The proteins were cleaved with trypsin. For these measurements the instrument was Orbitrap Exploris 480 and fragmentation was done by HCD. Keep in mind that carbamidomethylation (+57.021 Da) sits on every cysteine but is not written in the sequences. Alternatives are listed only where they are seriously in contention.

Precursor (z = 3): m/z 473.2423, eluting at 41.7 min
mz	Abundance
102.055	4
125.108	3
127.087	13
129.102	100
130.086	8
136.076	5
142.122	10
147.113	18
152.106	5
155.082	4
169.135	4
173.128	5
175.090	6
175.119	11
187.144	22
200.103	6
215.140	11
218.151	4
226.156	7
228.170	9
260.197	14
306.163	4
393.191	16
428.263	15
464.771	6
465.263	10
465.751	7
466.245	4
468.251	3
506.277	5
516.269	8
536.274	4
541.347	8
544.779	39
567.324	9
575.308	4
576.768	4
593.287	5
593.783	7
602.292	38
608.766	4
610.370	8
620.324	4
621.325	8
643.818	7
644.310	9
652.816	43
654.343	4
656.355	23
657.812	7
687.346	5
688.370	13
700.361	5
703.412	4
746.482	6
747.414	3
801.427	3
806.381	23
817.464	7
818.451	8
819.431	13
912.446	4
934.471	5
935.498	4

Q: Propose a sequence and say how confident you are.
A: LTDGPKGENLSMR
P(correct): 0.99
Runners-up: none

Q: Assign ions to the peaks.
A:
175.119	y1
306.163	y2
393.191	y3
506.277	y4
620.324	y5
806.381	y7
934.471	y8
516.269	y9++
544.779	y10++
602.292	y11++
652.816	y12++
215.140	b2
912.446	b9
593.287	y11-H2O++
593.783	y11-NH3++
643.818	y12-H2O++
644.310	y12-NH3++
187.144	a2
102.055	immonium E